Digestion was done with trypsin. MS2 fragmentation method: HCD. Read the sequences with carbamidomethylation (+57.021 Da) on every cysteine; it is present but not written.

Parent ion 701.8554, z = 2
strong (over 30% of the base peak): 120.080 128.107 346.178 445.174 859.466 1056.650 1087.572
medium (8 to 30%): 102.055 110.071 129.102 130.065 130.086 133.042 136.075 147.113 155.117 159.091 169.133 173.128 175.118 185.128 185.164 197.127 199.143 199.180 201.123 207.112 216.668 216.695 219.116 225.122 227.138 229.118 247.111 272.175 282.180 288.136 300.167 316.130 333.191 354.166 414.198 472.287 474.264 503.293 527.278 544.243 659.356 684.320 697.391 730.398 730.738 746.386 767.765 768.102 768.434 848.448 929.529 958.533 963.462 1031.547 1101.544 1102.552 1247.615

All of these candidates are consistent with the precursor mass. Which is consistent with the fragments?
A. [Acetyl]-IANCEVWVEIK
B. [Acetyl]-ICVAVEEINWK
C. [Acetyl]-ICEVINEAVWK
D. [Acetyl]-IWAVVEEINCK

It is C, [Acetyl]-ICEVINEAVWK.

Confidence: 0.90
Interpreted peaks: a1 = 128.107; y7 = 859.466; b3 = 445.174; y9 = 1087.572; y2 = 333.191; y8 = 958.533; y1 = 147.113; y1-H2O = 129.102; a2 = 288.136; y6 = 746.386; b2 = 316.130; immonium W = 159.091; b4 = 544.243; y1-NH3 = 130.086; y10 = 1247.615; internal-NEAV = 414.198; immonium E = 102.055; immonium C(cam) = 133.042; y4 = 503.293